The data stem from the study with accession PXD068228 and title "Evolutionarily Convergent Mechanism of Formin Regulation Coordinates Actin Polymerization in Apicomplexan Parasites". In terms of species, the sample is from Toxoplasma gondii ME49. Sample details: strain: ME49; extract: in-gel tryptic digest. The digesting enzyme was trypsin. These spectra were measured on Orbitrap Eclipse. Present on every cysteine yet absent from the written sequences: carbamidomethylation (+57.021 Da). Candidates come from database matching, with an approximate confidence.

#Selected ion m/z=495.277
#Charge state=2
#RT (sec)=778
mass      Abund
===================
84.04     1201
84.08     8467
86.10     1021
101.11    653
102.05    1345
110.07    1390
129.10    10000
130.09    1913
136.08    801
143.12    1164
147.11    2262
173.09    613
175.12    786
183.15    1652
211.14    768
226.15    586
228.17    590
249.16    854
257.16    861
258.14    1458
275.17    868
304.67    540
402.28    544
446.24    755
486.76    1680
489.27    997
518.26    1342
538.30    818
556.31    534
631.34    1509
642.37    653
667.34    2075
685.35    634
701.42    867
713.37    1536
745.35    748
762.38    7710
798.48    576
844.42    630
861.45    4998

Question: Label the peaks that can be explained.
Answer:
immonium E-H2O 84.04
immonium K-NH3 84.08
immonium L/I 86.10
a1 101.11
immonium E 102.05
y1-H2O 129.10
y1-NH3 130.09
y1 147.11
b2-NH3 211.14
b2 228.17
y2-H2O 257.16
y2-NH3 258.14
y2 275.17
precursor-NH3(2+) 486.76
y4 518.26
y5 631.34
y6-NH3 745.35
y6 762.38
y7-NH3 844.42
y7 861.45

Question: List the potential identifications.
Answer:
1. KVMLNEQK - 99%

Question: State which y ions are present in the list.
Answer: y1, y2, y4, y5, y6 and y7.

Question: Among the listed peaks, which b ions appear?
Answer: b2.